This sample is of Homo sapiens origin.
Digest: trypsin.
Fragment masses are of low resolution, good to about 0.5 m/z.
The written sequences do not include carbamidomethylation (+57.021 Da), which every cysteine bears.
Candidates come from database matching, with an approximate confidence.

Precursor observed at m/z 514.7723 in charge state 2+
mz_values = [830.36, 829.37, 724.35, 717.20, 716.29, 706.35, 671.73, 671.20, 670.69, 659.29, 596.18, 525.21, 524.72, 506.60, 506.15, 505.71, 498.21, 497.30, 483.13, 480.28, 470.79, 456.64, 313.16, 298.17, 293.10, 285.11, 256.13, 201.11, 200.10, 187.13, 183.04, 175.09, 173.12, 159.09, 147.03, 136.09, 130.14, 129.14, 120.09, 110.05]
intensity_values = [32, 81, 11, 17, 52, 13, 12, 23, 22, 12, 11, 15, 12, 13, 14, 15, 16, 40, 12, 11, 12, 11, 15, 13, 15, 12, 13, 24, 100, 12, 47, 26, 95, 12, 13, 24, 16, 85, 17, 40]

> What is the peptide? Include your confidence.
* AQLGGPEAAKS (99%)

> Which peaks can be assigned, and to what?
m/z 183.04: b2-NH3
m/z 200.10: b2
m/z 285.11: a3
m/z 313.16: b3
m/z 505.71: prec-H2O 2+
m/z 659.29: y7
m/z 706.35: b8-H2O
m/z 716.29: y8
m/z 717.20: y8 iso1
m/z 724.35: b8
m/z 829.37: y9
m/z 830.36: y9 iso1